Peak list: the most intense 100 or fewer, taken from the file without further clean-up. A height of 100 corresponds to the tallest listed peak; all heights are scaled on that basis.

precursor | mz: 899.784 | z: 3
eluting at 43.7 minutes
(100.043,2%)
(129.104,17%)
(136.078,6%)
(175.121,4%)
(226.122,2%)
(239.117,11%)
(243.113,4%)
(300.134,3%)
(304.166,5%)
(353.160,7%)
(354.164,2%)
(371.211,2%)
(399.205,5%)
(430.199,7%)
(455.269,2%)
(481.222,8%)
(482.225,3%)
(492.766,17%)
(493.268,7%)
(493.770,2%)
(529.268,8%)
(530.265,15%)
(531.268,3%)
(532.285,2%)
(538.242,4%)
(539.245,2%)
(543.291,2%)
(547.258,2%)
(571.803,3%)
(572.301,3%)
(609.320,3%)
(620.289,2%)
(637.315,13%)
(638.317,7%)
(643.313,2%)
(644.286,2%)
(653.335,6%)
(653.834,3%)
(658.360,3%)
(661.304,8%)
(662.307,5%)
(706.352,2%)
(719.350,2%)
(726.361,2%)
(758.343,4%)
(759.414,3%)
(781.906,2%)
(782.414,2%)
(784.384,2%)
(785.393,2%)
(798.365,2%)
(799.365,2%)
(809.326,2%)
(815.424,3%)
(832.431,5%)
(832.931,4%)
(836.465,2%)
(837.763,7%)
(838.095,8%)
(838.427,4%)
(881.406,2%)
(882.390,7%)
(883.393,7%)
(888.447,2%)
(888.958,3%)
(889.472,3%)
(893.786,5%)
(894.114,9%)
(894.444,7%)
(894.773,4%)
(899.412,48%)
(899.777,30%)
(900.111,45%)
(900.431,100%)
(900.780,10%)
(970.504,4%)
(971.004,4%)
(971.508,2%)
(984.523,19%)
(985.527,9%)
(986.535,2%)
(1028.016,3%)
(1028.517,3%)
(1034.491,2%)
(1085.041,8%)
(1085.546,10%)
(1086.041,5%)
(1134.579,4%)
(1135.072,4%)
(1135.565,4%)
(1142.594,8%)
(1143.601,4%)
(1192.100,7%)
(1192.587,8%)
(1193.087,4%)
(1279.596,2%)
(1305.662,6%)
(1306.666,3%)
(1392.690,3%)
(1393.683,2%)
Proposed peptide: GEKDVNDYLTSGIYGTPQTKPEER - 0.99
Modifications: none; Monoisotopic mass: 2696.2930 Da; Intensity explained: 52%; Bonds covered: 18 of 23; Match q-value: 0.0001; From protein: YueI family protein (RAK27_16205, A0AAW9K335); Location: 2-25; Measured neutral mass: 2696.330 Da; Order taken from the database: G1-E2, Y8-L9, S11-G12, P17-Q18, P21-E22
Identified fragments: 136.078 immonium Y; 175.121 y1+; 226.122 int PQ; 304.166 y2+; 430.199 b4+; 455.269 int PQTK; 492.766 y8++; 493.268 y8++ 13C; 493.770 y8++ 13C2; 529.268 b5+; 530.265 y4+; 531.268 y4+ 13C; 543.291 y9++; 571.803 y10++; 572.301 y10++ 13C; 643.313 b6+; 653.335 y11++; 653.834 y11++ 13C; 658.360 y5+; 758.343 b7+; 759.414 y6+; 781.906 y14++; 782.414 y14++ 13C; 798.365 b15-NH3++; 832.431 y15++; 832.931 y15++ 13C; 837.763 y22+++; 838.095 y22+++ 13C; 838.427 y22+++ 13C2; 893.786 p-H2O+++; 894.114 p-NH3+++; 894.444 p-NH3+++ 13C; 894.773 p-NH3+++ 13C2; 899.777 p+++; 900.111 p+++ 13C; 970.504 y17++; 971.004 y17++ 13C; 971.508 y17++ 13C2; 984.523 y8+; 985.527 y8+ 13C; 986.535 y8+ 13C2; 1028.016 y18++; 1028.517 y18++ 13C; 1034.491 b9+; 1085.041 y19++; 1085.546 y19++ 13C; 1086.041 y19++ 13C2; 1134.579 y20++; 1135.072 y20++ 13C; 1135.565 y20++ 13C2; 1142.594 y10+; 1143.601 y10+ 13C; 1192.100 y21++; 1279.596 b12+; 1305.662 y11+; 1306.666 y11+ 13C; 1392.690 b13+; 1393.683 b13+ 13C

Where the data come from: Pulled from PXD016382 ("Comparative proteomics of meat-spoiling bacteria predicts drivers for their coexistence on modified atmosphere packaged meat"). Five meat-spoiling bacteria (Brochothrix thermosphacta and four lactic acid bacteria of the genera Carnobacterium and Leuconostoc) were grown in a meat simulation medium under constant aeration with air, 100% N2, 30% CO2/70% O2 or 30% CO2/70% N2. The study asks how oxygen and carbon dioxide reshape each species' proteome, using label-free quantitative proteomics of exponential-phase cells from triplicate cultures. The sample: material: bacterial cells; medium: meat simulation medium; time: exponential growth phase. The enzyme used for digestion was trypsin. Fragmentation was carried out by HCD, with Q Exactive HF-X as the instrument.